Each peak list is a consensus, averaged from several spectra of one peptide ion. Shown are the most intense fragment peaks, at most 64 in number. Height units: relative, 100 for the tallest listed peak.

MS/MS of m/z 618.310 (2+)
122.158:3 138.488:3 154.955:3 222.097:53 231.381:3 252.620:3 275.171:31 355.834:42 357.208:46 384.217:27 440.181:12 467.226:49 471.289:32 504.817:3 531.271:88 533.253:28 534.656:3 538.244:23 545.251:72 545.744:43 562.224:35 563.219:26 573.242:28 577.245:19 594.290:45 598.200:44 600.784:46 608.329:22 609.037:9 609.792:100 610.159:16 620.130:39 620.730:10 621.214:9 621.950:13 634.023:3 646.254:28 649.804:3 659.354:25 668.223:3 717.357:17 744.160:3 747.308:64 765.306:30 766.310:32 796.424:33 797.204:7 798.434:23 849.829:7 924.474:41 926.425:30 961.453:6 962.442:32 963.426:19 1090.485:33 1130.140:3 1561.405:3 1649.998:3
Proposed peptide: SSHQHSTPVQK
Estimated confidence: 0.99
Could also be: none
PTMs: none | Chemical formula: C51H82N18O18 | Theoretical neutral mass: 1234.6054 Da | Order not shown by the fragments: S6-T7, P8-V9
Assigned peaks: 275.171 = y2 | 357.208 = y3-NH3 | 440.181 = b4 | 471.289 = y4 | 531.271 = y9 2+ | 545.251 = b10 2+ | 545.744 = b10 2+ M+1 | 577.245 = b5 | 609.792 = p-NH3 2+ | 646.254 = b6-H2O | 659.354 = y6 | 747.308 = b7-H2O | 765.306 = b7 | 796.424 = y7 | 924.474 = y8 | 961.453 = b9

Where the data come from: Species sampled: Zea mays. The method of fragmentation was CID.